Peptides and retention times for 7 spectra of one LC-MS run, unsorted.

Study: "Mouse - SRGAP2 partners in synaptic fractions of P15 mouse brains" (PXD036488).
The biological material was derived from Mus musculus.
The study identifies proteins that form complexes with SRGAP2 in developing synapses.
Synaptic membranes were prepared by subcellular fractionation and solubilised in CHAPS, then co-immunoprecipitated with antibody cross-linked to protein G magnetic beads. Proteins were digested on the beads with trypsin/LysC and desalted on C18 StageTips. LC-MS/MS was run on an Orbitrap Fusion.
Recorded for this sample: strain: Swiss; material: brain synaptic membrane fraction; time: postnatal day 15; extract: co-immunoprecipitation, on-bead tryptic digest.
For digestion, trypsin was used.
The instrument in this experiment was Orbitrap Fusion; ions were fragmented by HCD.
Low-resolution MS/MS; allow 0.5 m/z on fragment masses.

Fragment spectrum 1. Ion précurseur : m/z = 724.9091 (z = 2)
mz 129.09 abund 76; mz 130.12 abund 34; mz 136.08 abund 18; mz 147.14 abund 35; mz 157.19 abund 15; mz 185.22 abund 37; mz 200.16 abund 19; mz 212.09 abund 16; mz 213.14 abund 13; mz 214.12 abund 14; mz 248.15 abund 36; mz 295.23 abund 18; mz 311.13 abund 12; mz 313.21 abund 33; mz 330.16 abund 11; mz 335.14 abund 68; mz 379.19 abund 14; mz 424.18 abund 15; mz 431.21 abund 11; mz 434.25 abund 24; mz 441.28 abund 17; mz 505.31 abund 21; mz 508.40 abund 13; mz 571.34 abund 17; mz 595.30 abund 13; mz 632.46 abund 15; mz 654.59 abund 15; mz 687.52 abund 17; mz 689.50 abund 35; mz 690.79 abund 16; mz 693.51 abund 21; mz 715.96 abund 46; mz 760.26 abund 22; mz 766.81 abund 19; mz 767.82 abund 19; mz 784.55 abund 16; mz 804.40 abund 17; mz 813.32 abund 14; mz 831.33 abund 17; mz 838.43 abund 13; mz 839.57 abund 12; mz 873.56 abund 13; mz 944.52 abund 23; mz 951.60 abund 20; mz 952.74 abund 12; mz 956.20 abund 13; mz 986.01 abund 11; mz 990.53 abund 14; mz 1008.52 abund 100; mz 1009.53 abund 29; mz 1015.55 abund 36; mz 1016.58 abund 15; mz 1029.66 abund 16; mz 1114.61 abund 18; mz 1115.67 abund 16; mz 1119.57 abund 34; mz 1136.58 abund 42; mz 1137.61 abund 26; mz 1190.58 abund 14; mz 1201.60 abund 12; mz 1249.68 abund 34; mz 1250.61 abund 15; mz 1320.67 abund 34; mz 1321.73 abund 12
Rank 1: KAIQGFDALAVSTK
Conf.: 99%
Fragment annotation: 147.14 y1, 248.15 y2, 335.14 y3, 434.25 y4, 505.31 y5, 689.50 y7, 804.40 y8, 951.60 y9, 1008.52 y10, 1136.58 y11, 1249.68 y12, 1320.67 y13, 200.16 b2, 313.21 b3, 441.28 b4, 760.26 b7, 831.33 b8, 944.52 b9, 1015.55 b10, 508.40 b10^2, 1114.61 b11, 1201.60 b12, 129.09 y1-18, 990.53 y10-18, 1119.57 y11-17, 295.23 b3-18, 424.18 b4-17, 813.32 b8-18, 715.96 prec-18^2, 952.74 y9 13C, 1009.53 y10 13C, 1016.58 b10 13C, 1137.61 y11 13C, 1250.61 y12 13C, 1321.73 y13 13C
Retention time: 35.9 min

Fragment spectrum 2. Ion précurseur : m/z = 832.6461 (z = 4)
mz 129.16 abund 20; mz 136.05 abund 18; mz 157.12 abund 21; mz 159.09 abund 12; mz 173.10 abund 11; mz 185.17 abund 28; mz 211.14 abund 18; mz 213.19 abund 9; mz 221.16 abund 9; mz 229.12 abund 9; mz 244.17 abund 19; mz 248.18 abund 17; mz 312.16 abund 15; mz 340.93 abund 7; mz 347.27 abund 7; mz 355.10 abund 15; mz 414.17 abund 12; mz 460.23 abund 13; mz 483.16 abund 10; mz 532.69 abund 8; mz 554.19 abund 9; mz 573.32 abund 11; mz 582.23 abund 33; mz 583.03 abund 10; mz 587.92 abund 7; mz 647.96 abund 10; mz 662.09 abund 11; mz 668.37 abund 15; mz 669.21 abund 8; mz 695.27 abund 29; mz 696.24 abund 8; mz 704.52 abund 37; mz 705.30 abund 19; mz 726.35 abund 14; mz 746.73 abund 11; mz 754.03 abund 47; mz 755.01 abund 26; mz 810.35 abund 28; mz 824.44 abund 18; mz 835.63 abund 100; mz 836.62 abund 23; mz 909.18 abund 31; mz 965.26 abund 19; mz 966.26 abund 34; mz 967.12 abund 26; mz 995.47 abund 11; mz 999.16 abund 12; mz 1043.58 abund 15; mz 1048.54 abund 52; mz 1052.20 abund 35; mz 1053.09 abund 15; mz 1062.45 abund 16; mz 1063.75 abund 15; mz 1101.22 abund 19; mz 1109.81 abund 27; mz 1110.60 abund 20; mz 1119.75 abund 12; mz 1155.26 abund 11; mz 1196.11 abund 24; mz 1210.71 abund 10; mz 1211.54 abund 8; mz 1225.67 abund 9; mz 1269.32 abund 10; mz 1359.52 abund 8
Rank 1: TDEHVIDQGDDGDNFYVIERGTYDILVTK
Conf.: 99%
Fragment annotation: 248.18 y2, 347.27 y3, 460.23 y4, 573.32 y5, 647.96 y11^2, 704.52 y12^2, 754.03 y13^2, 835.63 y14^2, 909.18 y15^2, 966.26 y16^2, 1052.20 y18^2, 1109.81 y19^2, 483.16 b4, 582.23 b5, 695.27 b6, 810.35 b7, 995.47 b9, 1225.67 b11, 129.16 y1-18, 136.05 immonium Y, 583.03 b5 13C, 696.24 b6 13C
Retention time: 81.6 min

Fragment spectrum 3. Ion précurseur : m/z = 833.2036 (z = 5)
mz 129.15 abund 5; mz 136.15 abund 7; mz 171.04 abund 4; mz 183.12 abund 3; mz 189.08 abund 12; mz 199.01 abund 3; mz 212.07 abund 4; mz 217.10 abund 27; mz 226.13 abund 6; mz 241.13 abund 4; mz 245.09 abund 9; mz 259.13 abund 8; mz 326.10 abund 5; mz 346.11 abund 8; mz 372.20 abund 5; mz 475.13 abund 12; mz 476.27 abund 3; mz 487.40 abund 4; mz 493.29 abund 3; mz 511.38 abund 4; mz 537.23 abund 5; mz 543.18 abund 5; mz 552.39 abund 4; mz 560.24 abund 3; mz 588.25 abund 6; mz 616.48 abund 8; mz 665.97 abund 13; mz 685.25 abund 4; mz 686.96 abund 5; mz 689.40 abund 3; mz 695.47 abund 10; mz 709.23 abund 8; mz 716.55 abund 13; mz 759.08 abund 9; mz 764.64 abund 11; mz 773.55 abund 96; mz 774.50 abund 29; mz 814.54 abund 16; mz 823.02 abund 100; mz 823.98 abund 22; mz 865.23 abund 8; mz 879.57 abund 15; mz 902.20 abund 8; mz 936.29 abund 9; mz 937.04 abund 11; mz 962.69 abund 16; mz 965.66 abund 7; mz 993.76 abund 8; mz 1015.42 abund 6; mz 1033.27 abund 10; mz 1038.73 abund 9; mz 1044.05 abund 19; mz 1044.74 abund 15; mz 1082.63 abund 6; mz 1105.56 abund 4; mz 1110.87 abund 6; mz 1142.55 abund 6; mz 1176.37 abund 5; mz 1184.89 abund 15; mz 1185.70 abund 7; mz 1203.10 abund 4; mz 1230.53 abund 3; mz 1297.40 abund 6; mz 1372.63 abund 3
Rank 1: SEEELDESNPFYEPKPTSPNNLVNTVQEGETERRVK
Conf.: 99%
Fragment annotation: 552.39 y9^2, 616.48 y10^2, 665.97 y11^2, 716.55 y12^2, 773.55 y13^2, 823.02 y14^2, 879.57 y15^2, 993.76 y17^2, 1184.89 y21^2, 1297.40 y23^2, 962.69 y25^3, 1044.05 y27^3, 217.10 b2, 346.11 b3, 475.13 b4, 588.25 b5, 1203.10 b21^2, 129.15 y1-18, 199.01 b2-18, 685.25 b6-18, 1015.42 b9-18, 189.08 a2, 560.24 a5, 1033.27 b9 or y18-18^2, 136.15 immonium Y, 476.27 b4 13C
Retention time: 53.0 min

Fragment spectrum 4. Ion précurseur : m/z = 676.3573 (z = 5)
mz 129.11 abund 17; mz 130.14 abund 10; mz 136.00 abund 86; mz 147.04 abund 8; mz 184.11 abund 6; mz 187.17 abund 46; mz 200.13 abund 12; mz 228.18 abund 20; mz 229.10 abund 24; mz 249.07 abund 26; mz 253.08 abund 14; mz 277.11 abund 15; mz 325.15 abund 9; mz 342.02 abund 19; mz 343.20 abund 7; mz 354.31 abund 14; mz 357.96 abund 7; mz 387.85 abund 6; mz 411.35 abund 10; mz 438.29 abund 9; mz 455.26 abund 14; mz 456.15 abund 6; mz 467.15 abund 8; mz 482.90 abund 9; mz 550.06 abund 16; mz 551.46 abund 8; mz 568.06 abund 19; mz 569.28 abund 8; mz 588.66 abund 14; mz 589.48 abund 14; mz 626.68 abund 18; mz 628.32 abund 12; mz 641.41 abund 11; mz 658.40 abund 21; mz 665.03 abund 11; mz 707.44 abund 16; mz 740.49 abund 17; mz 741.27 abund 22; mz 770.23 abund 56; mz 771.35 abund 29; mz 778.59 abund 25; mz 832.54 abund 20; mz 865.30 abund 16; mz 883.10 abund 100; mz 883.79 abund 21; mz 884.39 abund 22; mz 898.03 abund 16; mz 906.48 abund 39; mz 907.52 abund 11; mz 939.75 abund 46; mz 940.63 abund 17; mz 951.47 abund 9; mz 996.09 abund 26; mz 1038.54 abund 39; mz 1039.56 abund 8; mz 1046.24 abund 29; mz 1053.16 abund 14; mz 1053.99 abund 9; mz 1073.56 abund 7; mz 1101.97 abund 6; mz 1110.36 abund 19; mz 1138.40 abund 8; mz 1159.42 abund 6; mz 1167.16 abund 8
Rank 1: DHTTLSDIYLNNIIPRFVQVSEDSGRLFK
Conf.: 99%
Fragment annotation: 147.04 y1, 707.44 y6, 354.31 y6^2, 951.47 y8, 1038.54 y9, 939.75 y16^2, 626.68 y16^3, 996.09 y17^2, 1053.16 y18^2, 1110.36 y19^2, 740.49 y19^3, 832.54 y21^3, 253.08 b2, 228.18 b4^2, 568.06 b5, 770.23 b7, 1046.24 b9, 1159.42 b10, 277.11 y2-17, 550.06 b5-18, 865.30 b8-18, 883.10 y15^2 or b8, 136.00 immonium Y, 771.35 b7 13C, 1039.56 y9 13C
Retention time: 99.2 min

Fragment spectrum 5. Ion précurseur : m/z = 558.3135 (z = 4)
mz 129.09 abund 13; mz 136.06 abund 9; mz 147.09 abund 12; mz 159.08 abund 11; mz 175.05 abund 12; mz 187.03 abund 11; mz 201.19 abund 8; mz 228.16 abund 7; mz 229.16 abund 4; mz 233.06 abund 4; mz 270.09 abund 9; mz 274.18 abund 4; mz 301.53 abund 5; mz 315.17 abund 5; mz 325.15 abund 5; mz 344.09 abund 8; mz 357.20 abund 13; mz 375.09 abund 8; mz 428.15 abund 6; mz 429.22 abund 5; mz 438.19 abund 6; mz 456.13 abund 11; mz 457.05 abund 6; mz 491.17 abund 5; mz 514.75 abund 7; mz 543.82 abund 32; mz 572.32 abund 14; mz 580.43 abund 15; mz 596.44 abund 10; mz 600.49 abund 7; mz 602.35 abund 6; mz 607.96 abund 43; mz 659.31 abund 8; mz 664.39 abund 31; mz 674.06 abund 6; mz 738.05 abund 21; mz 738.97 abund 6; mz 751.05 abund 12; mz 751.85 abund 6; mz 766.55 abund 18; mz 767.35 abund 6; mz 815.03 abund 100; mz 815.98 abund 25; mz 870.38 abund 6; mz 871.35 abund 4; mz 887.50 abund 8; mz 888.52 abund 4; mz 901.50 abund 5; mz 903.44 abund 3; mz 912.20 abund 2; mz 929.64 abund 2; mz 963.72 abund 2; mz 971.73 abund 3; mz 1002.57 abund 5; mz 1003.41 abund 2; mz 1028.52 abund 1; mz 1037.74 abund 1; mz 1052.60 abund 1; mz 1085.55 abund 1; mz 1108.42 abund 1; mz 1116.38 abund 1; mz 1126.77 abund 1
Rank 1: SSLSVQPGFLADLNRTLQRK
Conf.: 99%
Fragment annotation: 147.09 y1, 514.75 y8^2, 572.32 y9^2, 607.96 y10^2, 664.39 y11^2, 738.05 y12^2, 766.55 y13^2, 815.03 y14^2, 543.82 y14^3, 175.05 b2, 375.09 b4, 602.35 b6, 903.44 b9, 129.09 y1-18, 270.09 b3-18, 357.20 b4-18, 456.13 b5-18
Retention time: 63.5 min

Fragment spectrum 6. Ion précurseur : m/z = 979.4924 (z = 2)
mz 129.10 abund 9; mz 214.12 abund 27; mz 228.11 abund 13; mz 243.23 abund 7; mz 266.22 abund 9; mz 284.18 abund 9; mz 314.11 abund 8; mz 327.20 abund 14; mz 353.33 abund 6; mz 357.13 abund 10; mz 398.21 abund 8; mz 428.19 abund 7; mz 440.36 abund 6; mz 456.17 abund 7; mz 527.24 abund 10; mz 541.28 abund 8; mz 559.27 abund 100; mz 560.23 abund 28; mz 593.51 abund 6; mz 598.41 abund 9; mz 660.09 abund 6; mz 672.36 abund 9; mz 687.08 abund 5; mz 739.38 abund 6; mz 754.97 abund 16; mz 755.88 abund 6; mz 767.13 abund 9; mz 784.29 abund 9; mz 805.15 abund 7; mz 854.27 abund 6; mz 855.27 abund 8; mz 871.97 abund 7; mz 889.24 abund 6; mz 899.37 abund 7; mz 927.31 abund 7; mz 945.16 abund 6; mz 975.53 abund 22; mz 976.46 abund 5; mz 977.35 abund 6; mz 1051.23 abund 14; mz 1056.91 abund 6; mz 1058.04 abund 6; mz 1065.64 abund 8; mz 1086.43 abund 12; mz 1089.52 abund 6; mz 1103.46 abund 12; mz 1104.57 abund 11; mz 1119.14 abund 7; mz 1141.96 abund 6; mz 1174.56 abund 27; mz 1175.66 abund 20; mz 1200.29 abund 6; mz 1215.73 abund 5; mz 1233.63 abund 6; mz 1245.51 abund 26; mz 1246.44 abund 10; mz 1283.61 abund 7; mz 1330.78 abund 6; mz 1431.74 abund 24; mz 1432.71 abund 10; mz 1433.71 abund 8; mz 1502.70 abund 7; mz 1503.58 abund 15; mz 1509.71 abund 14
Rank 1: VNLEAGEAAQSSEIPESVK
Conf.: 99%
Fragment annotation: 559.27 y5, 672.36 y6, 975.53 y9, 1103.46 y10, 1174.56 y11, 1245.51 y12, 1431.74 y14, 1502.70 y15, 214.12 b2, 327.20 b3, 456.17 b4, 527.24 b5, 784.29 b8, 855.27 b9, 129.10 y1-18, 228.11 y2-18, 541.28 y5-18, 1086.43 y10-17, 428.19 a4, 560.23 y5 13C, 976.46 y9 13C, 1175.66 y11 13C, 1246.44 y12 13C, 1432.71 y14 13C
Retention time: 43.4 min

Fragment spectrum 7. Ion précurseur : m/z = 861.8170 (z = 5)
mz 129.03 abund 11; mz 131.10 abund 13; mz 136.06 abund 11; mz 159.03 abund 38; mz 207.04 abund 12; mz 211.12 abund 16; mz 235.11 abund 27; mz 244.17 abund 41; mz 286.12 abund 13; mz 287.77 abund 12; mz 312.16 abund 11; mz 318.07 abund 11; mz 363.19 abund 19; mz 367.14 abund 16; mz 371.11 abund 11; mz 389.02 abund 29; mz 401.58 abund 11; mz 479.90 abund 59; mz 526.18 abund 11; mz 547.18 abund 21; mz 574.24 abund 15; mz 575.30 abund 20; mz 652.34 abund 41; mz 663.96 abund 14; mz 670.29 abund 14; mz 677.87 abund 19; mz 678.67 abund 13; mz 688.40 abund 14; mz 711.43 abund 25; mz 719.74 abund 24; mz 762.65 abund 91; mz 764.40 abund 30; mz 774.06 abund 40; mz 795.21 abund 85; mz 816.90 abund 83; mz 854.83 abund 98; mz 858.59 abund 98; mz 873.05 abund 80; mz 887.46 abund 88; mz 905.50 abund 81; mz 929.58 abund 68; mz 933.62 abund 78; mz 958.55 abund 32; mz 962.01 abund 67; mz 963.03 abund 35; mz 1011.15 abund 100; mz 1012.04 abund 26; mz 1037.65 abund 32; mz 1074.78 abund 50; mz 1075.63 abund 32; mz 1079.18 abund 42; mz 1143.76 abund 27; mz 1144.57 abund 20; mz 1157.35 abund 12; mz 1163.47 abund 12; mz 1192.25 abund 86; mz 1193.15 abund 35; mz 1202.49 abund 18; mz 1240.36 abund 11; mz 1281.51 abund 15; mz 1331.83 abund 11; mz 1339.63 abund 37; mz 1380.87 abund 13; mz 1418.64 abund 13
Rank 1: ASDDWWEGRHNGIDGLIPHQYIVVQDTEDGVVERSSPK
Conf.: 99%
Fragment annotation: 244.17 y2, 574.24 y5, 287.77 y5^2, 958.55 y9, 479.90 y9^2, 1202.49 y11, 652.34 y12^2, 1418.64 y13, 774.06 y14^2, 873.05 y16^2, 929.58 y17^2, 1074.78 y19^2, 1143.76 y20^2, 1192.25 y21^2, 795.21 y21^3, 389.02 b4, 575.30 b5, 677.87 b11^2, 905.50 b16^2, 962.01 b17^2, 1079.18 b19^2, 719.74 b19^3, 816.90 b21^3, 1281.51 b22^2, 854.83 b22^3, 887.46 b23^3, 129.03 y1-18, 371.11 b4-18, 131.10 a2, 547.18 a5, 858.59 prec-18^5, 136.06 immonium Y
Retention time: 71.0 min